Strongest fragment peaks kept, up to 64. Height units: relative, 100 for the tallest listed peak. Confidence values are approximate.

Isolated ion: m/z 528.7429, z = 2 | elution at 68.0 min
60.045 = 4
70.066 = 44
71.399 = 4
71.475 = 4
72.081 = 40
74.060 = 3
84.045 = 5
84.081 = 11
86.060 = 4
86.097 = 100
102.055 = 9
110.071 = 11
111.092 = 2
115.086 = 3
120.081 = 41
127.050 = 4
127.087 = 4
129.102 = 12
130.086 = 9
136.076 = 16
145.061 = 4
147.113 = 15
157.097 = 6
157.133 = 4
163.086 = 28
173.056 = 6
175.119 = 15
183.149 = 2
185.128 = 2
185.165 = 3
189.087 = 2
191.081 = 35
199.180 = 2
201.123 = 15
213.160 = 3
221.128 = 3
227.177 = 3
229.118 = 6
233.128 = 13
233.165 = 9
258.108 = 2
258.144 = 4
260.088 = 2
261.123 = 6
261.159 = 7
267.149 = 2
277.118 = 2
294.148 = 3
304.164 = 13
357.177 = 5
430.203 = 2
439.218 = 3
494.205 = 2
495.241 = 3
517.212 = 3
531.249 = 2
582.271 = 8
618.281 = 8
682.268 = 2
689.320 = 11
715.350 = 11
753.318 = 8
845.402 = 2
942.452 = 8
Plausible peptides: not identified
Precursor neutral mass: 1055.471 Da

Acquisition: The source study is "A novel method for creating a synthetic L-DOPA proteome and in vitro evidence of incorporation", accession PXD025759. Taxon: Homo sapiens. Conditions of this sample: strain: SH-SY5Y; material: cell lysate tryptic digest (pooled, untreated cells); treatment: tyrosinase conversion; dose: tyrosinase:peptide 2:1. Peptides were generated by digestion with trypsin. Mass spectrometer: Q Exactive.